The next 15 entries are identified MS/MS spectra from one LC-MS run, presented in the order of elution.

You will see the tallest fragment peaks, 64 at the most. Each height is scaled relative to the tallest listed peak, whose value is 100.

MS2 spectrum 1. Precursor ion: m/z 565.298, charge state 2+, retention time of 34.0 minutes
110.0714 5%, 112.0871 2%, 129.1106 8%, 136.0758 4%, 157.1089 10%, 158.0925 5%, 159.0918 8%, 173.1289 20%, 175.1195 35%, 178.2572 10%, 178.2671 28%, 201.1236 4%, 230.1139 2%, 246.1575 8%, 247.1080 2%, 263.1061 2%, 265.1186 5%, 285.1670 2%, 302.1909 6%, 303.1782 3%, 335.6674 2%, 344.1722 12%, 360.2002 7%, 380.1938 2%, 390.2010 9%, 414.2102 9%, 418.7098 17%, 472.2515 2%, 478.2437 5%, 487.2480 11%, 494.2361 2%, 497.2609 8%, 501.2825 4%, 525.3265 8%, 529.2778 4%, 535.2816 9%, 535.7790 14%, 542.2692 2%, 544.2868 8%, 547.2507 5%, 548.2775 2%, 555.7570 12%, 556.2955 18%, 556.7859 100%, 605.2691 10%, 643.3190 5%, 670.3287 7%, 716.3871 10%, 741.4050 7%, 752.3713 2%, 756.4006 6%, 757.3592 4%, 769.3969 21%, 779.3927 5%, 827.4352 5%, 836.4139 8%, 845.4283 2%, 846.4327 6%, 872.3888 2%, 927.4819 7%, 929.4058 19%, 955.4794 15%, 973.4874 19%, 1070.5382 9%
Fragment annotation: y1 +R = 175.1195; y5 = 716.3871; y6 +E = 845.4283; y7 +Q = 973.4874; y7^2 = 487.2480; b2 +RQ = 285.1670; b3 +E = 414.2102; b4 +Q = 542.2692; b5 +Q = 670.3287; b5^2 = 335.6674; b6 +V = 769.3969; b7 +W = 955.4794; b7^2 = 478.2437; y1-H2O = 157.1089; y1-NH3 = 158.0925; y2-NH3 = 344.1722; b6-NH3 = 752.3713; a6 = 741.4050; a7 = 927.4819; prec-H2O^2 = 556.2955; prec-NH3^2 = 556.7859; immonium R-NH3 = 112.0871; immonium W = 159.0918
First choice: RQEQQVWR, 0.99
PTMs: none

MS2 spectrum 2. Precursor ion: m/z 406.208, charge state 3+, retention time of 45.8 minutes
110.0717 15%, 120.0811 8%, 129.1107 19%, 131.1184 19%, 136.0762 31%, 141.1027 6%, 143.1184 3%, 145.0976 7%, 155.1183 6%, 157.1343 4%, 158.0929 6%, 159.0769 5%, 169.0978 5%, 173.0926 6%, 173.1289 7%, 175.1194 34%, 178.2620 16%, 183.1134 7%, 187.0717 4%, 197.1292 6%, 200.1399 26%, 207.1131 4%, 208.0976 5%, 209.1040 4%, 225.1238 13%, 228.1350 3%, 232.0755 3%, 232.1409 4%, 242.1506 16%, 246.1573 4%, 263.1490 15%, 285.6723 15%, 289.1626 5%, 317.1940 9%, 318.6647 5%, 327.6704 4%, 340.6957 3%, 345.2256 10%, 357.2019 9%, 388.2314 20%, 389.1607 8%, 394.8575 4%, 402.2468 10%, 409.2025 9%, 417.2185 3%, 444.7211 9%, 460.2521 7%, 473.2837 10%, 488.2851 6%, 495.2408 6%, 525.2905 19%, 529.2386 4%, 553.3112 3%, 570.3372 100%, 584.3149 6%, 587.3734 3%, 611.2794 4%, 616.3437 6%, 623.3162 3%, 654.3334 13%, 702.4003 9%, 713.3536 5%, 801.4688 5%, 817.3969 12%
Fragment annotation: y1 +R = 175.1194; y2 +A = 246.1573; y3 +A = 317.1940; y4 +A = 388.2314; y5 +H = 525.2905; y5^2 = 263.1490; y6 +E = 654.3334; y6^2 = 327.6704; y7 +Y = 817.3969; y7^2 = 409.2025; y8^2 +A = 444.7211; y9^2 +T = 495.2408; b2 +NL = 228.1350; y1-NH3 = 158.0929; y6-H2O^2 = 318.6647; a2 = 200.1399; immonium H = 110.0717; immonium Y = 136.0762
First choice: NLTAYEHAAAR, 0.99
PTMs: none

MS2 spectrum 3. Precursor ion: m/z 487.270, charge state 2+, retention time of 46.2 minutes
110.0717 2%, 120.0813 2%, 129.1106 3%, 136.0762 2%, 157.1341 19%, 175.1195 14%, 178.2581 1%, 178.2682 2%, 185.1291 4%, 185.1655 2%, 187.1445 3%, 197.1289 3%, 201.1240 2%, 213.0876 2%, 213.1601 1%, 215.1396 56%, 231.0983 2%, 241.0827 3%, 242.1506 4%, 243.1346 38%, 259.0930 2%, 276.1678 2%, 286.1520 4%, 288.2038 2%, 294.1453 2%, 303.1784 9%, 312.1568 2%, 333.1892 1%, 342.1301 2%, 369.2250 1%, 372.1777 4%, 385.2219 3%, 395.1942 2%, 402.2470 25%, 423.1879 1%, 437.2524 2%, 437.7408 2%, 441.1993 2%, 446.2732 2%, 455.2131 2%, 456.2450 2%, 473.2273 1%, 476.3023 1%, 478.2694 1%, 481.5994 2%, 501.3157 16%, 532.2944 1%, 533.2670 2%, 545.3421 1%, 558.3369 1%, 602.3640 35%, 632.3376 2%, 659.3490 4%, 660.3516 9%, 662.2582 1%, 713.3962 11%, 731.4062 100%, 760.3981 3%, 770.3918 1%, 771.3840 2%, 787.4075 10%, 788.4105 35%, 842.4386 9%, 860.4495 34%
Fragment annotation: y1 +R = 175.1195; y2 +Q = 303.1784; y3 +V = 402.2470; y4 +V = 501.3157; y5 +T = 602.3640; y6 +E = 731.4062; y7 +E = 860.4495; b2 +LE = 243.1346; b3 +E = 372.1777; b4 +T = 473.2273; y2-NH3 = 286.1520; y3-NH3 = 385.2219; y6-H2O = 713.3962; y7-H2O = 842.4386; b4-H2O = 455.2131; a2 = 215.1396; prec-H2O^2 = 478.2694; TV internal = 201.1240; ET-H2O internal = 213.0876; ET internal = 231.0983; EE-H2O internal = 241.0827; EE internal = 259.0930
First choice: LEETVVQR, 0.99
PTMs: none

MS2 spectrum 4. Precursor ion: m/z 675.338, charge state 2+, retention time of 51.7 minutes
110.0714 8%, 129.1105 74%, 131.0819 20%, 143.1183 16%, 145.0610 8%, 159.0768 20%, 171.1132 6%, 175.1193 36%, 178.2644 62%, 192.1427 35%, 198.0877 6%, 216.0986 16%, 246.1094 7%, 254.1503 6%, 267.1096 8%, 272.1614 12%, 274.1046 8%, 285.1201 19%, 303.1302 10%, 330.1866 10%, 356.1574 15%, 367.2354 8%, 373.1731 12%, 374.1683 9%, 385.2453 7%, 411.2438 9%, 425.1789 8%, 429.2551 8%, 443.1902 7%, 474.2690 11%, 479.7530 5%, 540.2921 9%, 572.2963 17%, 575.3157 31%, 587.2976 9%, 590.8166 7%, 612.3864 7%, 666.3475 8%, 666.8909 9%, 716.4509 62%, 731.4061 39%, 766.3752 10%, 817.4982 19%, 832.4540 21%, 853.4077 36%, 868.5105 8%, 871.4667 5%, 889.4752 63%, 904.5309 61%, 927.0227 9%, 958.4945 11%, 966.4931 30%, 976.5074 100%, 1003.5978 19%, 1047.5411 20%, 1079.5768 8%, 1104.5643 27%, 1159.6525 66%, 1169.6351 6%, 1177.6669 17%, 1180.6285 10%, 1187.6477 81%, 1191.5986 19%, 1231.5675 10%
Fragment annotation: y1 +R = 175.1193; y4 +GLE = 474.2690; y5 +T = 575.3157; y7 +GV = 731.4061; y8 +T = 832.4540; y9 +G = 889.4752; y10 +S = 976.5074; y11 +A = 1047.5411; y12 +G = 1104.5643; y13 +S = 1191.5986; b2 +SA = 159.0768; b3 +S = 246.1094; b4 +G = 303.1302; b5 +A = 374.1683; y9-H2O = 871.4667; y10-H2O = 958.4945; y10-H2O^2 = 479.7530; y13-H2O^2 = 587.2976; b4-H2O = 285.1201; b5-H2O = 356.1574; b6-H2O = 443.1902; a2 = 131.0819; ASG-H2O internal = 198.0877; ASG internal = 216.0986; TGL-H2O internal = 254.1503; TGL internal = 272.1614
First choice: SASGASGTGVTGLER, 0.99
PTMs: none

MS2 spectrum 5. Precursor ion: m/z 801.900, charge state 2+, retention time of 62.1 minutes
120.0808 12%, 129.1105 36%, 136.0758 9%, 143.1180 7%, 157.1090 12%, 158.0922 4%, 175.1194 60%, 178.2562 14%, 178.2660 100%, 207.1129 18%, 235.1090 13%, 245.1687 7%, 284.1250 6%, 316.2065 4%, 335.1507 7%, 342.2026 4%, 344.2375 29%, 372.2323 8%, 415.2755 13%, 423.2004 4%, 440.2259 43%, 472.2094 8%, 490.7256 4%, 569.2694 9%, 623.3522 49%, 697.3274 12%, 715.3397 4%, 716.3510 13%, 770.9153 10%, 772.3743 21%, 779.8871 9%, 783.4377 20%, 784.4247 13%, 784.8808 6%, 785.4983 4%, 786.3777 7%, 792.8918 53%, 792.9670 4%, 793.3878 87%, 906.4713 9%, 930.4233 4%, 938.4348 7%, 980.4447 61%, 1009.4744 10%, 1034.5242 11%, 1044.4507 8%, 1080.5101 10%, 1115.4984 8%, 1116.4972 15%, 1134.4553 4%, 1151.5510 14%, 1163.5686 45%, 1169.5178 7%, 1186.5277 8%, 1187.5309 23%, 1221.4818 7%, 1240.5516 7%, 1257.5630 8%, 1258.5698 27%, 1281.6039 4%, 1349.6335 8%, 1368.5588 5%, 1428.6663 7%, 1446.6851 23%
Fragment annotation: y1 +R = 175.1194; y5 = 623.3522; y8 +PAD = 906.4713; y9 +Q = 1034.5242; y10 +E = 1163.5686; y12 +AD = 1349.6335; y13 +P = 1446.6851; b4 = 440.2259; b5 +E = 569.2694; b6 +Q = 697.3274; b9 +PAD = 980.4447; b9^2 = 490.7256; b12 +VTT = 1281.6039; b13 +F = 1428.6663; y1-H2O = 157.1090; y1-NH3 = 158.0922; y13-NH3^2 = 715.3397; b4-NH3 = 423.2004; prec-H2O^2 = 792.8918; prec-NH3^2 = 793.3878; PAD internal = 284.1250; immonium F = 120.0808
First choice: RPADEQPADVTTFR, 0.99
PTMs: none

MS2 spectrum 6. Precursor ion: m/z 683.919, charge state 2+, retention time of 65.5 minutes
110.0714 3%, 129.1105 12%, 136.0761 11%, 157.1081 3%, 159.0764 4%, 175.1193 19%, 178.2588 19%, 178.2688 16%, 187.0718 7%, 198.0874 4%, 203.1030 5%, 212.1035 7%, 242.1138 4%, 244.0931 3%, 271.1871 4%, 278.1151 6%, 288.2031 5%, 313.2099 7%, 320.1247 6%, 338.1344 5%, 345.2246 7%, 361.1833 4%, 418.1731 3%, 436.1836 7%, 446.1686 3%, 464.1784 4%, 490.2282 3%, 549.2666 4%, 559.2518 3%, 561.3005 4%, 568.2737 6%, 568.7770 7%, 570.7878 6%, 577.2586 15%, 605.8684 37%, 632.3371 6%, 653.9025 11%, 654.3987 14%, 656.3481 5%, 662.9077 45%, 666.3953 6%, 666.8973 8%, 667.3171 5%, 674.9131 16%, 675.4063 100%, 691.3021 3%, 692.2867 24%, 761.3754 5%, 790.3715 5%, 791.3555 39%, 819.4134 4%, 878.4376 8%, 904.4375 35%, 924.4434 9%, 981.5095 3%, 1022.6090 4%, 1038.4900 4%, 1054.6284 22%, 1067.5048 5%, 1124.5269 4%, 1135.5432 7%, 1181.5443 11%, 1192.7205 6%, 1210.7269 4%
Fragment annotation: y1 +R = 175.1193; y3 +AV = 345.2246; y5 +SE = 561.3005; y10 = 1054.6284; y11 +R = 1210.7269; y11^2 = 605.8684; b2 +RR = 313.2099; b9 = 1022.6090; b11 +AV = 1192.7205; y1-H2O = 157.1081; prec-H2O^2 = 674.9131; prec-NH3^2 = 675.4063
First choice: RRPLALVSEAVR, 0.90
PTMs: none

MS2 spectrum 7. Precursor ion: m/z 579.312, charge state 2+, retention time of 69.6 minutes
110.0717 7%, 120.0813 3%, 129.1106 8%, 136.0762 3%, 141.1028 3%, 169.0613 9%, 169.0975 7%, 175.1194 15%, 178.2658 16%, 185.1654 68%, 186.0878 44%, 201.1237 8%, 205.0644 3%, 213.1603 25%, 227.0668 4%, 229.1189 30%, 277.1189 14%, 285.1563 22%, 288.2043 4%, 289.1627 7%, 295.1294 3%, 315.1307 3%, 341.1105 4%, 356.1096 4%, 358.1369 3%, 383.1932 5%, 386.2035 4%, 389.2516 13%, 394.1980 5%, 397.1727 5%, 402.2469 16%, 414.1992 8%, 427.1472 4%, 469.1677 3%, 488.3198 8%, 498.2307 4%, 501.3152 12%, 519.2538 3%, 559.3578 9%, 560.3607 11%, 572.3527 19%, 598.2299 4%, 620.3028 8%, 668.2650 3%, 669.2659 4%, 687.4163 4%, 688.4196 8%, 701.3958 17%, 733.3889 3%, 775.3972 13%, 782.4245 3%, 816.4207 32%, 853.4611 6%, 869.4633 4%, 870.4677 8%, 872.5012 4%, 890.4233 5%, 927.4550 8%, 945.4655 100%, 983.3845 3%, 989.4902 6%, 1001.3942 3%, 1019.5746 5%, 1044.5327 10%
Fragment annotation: y1 +R = 175.1194; y2 +N = 289.1627; y3 +I = 402.2469; y4 +V = 501.3152; y5 +A = 572.3527; y6 +E = 701.3958; y7 +D = 816.4207; y8 +E = 945.4655; y9 +V = 1044.5327; b2 +LV = 213.1603; b8 = 869.4633; y8-H2O = 927.4550; a2 = 185.1654; VE-CO internal = 201.1237; VE internal = 229.1189
First choice: LVEDEAVINR, 0.99
PTMs: none

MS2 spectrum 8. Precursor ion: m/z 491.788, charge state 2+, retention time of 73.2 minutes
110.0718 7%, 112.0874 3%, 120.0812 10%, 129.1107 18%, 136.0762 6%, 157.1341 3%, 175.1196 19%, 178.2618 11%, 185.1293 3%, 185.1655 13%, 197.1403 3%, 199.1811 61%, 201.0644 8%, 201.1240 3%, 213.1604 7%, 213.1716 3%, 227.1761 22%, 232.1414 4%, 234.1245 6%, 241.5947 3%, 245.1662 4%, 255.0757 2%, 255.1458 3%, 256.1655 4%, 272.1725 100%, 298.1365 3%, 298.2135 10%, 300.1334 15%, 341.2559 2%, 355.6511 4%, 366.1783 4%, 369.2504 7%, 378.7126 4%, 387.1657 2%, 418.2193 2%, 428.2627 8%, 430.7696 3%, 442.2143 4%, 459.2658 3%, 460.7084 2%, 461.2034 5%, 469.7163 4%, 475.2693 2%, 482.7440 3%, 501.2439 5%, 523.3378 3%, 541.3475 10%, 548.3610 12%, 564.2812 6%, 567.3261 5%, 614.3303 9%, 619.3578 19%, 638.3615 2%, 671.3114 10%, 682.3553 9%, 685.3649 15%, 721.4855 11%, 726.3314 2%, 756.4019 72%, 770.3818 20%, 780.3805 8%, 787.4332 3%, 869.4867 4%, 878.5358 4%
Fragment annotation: y1 +R = 175.1196; y2 +P = 272.1725; y4 +ND = 501.2439; y5 +I = 614.3303; y6 +A = 685.3649; y7 +A = 756.4019; y8 +I = 869.4867; b2 +LI = 227.1761; b3 +A = 298.2135; b4 +A = 369.2504; y2-NH3 = 255.1458; a2 = 199.1811; a4 = 341.2559; IA-CO internal = 157.1341; IA internal = 185.1293; IAA internal = 256.1655; immonium R-NH3 = 112.0874
First choice: LIAAINDPR, 0.99
PTMs: none

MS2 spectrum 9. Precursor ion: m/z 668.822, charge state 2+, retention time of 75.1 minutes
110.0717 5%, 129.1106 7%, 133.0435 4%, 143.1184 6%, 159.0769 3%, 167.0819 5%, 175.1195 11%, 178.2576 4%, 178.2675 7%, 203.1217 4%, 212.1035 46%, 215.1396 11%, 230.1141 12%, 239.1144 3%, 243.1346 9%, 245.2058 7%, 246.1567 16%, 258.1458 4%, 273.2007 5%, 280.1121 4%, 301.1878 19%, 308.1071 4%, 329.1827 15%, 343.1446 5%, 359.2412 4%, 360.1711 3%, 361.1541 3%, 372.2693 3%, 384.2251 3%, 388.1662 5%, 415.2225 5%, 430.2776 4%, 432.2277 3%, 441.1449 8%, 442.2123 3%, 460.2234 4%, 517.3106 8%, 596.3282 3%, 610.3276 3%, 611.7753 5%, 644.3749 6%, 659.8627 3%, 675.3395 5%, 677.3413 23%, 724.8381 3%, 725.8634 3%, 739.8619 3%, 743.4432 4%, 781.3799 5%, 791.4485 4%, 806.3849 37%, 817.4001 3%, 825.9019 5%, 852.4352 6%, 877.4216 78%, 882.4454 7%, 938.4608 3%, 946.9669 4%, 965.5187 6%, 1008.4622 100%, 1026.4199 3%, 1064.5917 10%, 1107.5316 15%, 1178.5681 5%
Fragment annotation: y1 +R = 175.1195; y2 +A = 246.1567; y3 +L = 359.2412; y4 +A = 430.2776; y5 +S = 517.3106; y6 +C(cam) = 677.3413; y7 +E = 806.3849; y8 +A = 877.4216; y9 +M = 1008.4622; y10 +V = 1107.5316; y11 +A = 1178.5681; b2 +AS = 159.0769; b3 +A = 230.1141; b4 +V = 329.1827; b5 +M = 460.2234; b3-H2O = 212.1035; b5-H2O = 442.2123; a4 = 301.1878; a5 = 432.2277; SAV internal = 258.1458; immonium C(cam) = 133.0435
First choice: ASAVMAEC(cam)SALAR, 0.99
PTMs: carbamidomethylation on C8

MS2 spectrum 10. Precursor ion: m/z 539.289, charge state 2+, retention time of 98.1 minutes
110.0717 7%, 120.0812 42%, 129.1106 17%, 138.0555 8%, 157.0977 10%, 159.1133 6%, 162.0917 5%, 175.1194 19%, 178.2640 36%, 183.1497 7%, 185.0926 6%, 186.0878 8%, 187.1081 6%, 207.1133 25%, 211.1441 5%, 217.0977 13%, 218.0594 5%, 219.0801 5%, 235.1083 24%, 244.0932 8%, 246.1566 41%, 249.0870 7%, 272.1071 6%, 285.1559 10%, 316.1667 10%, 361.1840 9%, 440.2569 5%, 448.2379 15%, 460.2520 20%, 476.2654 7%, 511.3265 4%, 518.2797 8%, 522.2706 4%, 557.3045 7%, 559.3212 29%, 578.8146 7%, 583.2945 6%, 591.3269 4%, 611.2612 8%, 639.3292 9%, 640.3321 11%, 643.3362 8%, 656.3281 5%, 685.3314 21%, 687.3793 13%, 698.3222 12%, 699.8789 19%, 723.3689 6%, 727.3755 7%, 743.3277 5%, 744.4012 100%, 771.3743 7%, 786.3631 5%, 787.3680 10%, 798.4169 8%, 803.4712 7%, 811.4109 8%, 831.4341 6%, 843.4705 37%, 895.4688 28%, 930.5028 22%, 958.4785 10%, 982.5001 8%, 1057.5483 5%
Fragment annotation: y1 +R = 175.1194; y2 +A = 246.1566; y3 +D = 361.1840; y4 +V = 460.2520; y5 +V = 559.3212; y6 +Q = 687.3793; y7 +G = 744.4012; y8 +V = 843.4705; y9 +S = 930.5028; b2 +FS = 235.1083; y7-NH3 = 727.3755; b2-H2O = 217.0977; b3-H2O = 316.1667; a2 = 207.1133; VG internal = 157.0977; SV-CO internal = 159.1133; GQ internal = 186.0878; SV internal = 187.1081; VGQ internal = 285.1559; immonium F = 120.0812
First choice: FSVGQVVDAR, 0.99
PTMs: none

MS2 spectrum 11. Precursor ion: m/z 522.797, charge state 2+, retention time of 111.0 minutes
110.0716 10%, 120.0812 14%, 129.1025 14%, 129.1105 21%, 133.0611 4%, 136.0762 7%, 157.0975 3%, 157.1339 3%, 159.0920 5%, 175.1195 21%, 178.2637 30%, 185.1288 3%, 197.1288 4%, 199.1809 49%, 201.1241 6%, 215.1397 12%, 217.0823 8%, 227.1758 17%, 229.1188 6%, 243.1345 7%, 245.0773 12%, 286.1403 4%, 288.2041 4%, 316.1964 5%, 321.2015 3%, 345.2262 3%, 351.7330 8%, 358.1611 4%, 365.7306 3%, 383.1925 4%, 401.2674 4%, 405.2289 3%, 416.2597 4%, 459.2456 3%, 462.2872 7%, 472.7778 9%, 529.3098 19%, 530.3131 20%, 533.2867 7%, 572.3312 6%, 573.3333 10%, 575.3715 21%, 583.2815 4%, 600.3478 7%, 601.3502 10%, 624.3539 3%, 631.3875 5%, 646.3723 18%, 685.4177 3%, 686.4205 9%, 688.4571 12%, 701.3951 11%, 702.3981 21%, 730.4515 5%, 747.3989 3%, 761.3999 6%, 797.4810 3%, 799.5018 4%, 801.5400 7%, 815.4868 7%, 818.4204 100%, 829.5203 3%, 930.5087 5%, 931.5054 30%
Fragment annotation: y1 +R = 175.1195; y3 +VM = 405.2289; y4 +Q = 533.2867; y5 +L = 646.3723; y6 +D = 761.3999; y7 +G = 818.4204; y8 +L = 931.5054; b2 +IL = 227.1758; a2 = 199.1809; LGD internal = 286.1403
First choice: ILGDLQVMR, 0.99
PTMs: none

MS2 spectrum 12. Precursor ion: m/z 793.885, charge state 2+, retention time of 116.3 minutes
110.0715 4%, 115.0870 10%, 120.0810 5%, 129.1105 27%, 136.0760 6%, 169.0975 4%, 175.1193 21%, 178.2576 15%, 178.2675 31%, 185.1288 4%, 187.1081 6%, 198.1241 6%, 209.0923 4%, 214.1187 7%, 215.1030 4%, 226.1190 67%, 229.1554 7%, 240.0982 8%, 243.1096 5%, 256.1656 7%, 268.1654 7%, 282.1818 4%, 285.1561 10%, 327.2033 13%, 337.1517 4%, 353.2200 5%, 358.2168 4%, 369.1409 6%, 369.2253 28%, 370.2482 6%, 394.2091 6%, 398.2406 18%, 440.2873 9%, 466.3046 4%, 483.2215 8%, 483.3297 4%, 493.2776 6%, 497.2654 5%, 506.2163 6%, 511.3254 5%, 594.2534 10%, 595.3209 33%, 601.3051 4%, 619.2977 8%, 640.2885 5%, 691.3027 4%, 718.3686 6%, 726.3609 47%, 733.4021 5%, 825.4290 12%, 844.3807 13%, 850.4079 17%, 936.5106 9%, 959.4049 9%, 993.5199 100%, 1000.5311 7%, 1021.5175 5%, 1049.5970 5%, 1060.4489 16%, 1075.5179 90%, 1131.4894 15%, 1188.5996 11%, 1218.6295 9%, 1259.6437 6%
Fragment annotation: y1 +R = 175.1193; y3 +PP = 369.2253; y5 +PE = 595.3209; y6 +M = 726.3609; y7 +V = 825.4290; y9 +PA = 993.5199; y9^2 = 497.2654; y11 +PQ = 1218.6295; b2 +(pyro)-QQ = 240.0982; b3 +E = 369.1409; b5 +PQ = 594.2534; b6 +P = 691.3027; y11-NH3^2 = 601.3051; b8-NH3 = 844.3807; PAV internal = 268.1654; PQPA internal = 394.2091; QEPQ internal = 483.2215; PQPAV internal = 493.2776
First choice: (pyro)-QQEPQPAVMPEPPR, 0.99
PTMs: cyclisation to pyroglutamate on the N-terminus

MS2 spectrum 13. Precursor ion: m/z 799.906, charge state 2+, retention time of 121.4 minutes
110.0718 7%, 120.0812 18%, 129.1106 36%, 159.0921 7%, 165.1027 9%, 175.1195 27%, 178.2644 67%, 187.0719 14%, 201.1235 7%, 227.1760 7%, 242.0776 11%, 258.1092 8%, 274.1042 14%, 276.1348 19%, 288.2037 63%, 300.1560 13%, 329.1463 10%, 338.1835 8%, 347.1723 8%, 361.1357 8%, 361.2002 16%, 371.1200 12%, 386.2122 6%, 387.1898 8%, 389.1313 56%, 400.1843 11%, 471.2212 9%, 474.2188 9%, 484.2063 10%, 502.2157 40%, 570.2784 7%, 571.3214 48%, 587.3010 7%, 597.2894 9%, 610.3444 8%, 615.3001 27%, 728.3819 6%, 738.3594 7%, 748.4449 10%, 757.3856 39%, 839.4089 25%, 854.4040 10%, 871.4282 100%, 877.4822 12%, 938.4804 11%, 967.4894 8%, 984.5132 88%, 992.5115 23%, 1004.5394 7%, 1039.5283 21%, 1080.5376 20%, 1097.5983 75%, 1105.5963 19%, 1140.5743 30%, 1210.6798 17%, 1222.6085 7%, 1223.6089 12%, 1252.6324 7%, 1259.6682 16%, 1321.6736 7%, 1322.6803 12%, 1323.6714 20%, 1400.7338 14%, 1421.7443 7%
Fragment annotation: y1 +R = 175.1195; y2 +I = 288.2037; y5 +PAD = 571.3214; y7 +GE = 757.3856; y8 +N = 871.4282; y9 +I = 984.5132; y10 +L = 1097.5983; y11 +I = 1210.6798; b4 = 389.1313; b5 +I = 502.2157; b6 +L = 615.3001; b7 +I = 728.3819; y8-NH3 = 854.4040; y9-NH3 = 967.4894; b3-H2O = 242.0776; b4-H2O = 371.1200; b5-H2O = 484.2063; b6-H2O = 597.2894; a4 = 361.1357; a5 = 474.2188; a6 = 587.3010; GE internal = 187.0719; IL internal = 227.1760; SGE internal = 274.1042; GEI internal = 300.1560; SGEI internal = 387.1898
First choice: DSGEILINGEPADIR, 0.99
PTMs: none

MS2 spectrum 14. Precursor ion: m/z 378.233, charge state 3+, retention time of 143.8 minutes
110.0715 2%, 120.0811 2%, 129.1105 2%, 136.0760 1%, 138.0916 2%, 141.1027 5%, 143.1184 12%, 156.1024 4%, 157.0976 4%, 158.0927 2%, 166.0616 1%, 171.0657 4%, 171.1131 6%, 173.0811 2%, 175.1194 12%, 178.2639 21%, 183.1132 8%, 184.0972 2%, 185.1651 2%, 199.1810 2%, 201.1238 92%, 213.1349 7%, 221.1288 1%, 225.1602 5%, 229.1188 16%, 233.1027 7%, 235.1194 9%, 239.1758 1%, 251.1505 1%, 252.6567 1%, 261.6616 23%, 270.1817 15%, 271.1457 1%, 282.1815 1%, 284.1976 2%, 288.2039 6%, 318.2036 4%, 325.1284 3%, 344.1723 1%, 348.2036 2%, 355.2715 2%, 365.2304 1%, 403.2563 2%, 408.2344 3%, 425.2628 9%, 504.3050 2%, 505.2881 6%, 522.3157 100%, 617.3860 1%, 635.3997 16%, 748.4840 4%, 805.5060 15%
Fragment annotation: y1 +R = 175.1194; y2 +L = 288.2039; y3 +H = 425.2628; y3^2 = 213.1349; y4 +P = 522.3157; y4^2 = 261.6616; y5 +L = 635.3997; y5^2 = 318.2036; y6 +L = 748.4840; y7 +G = 805.5060; y7^2 = 403.2563; b2 +DL = 229.1188; y1-NH3 = 158.0927; y3-NH3 = 408.2344; y4-H2O = 504.3050; y4-NH3 = 505.2881; a2 = 201.1238; GL-CO internal = 143.1184; VG internal = 157.0976; GL internal = 171.1131; PH internal = 235.1194; HL internal = 251.1505; LVG internal = 270.1817; GLL internal = 284.1976; LPH internal = 348.2036; immonium H = 110.0715
First choice: DLVGLLPHLR, 0.99
PTMs: none

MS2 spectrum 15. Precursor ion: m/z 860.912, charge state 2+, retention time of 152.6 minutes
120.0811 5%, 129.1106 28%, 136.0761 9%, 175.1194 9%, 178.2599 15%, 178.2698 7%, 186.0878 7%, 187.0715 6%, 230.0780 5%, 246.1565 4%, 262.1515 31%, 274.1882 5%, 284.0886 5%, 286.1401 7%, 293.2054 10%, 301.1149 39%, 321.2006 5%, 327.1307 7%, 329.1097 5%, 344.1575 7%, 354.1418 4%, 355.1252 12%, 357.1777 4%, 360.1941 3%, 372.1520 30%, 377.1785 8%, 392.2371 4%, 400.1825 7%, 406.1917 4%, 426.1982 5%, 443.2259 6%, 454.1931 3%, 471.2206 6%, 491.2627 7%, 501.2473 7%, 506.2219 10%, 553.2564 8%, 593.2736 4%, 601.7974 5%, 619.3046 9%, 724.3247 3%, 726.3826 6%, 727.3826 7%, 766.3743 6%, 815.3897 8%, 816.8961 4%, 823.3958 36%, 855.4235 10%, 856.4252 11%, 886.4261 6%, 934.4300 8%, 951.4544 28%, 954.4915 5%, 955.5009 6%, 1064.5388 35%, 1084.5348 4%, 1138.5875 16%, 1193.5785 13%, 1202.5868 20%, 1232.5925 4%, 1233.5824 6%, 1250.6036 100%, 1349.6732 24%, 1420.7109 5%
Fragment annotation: y1 +R = 175.1194; y2 +S = 262.1515; y3 +D = 377.1785; y4 +E = 506.2219; y5 +I = 619.3046; y6 +F = 766.3743; y7 +G = 823.3958; y8 +Q = 951.4544; y9 +L = 1064.5388; y10 +E = 1193.5785; y11 +G = 1250.6036; y12 +V = 1349.6732; y13 +A = 1420.7109; b2 +AN = 186.0878; b3 +D = 301.1149; b4 +A = 372.1520; b5 +V = 471.2206; y8-NH3 = 934.4300; y11-H2O = 1232.5925; y11-NH3 = 1233.5824; b3-NH3 = 284.0886; b4-H2O = 354.1418; b4-NH3 = 355.1252; b5-NH3 = 454.1931; a4 = 344.1575; a5 = 443.2259; DA internal = 187.0715; ND internal = 230.0780; DAV internal = 286.1401; AVGE internal = 357.1777; NDAV internal = 400.1825; immonium F = 120.0811
First choice: ANDAVGELQGFIEDSR, 0.99
PTMs: none

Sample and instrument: Source organism: Rhizobium etli CFN 42. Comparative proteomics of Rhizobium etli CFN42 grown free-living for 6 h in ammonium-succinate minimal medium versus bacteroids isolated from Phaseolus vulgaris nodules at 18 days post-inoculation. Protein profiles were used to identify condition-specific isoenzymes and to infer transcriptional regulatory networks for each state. Sample conditions: strain: CFN42; material: free-living cells; setting: free-living culture; time: 6 h growth; medium: minimal medium with ammonium chloride and succinate. Proteins were digested with trypsin. Setup: LTQ, HCD.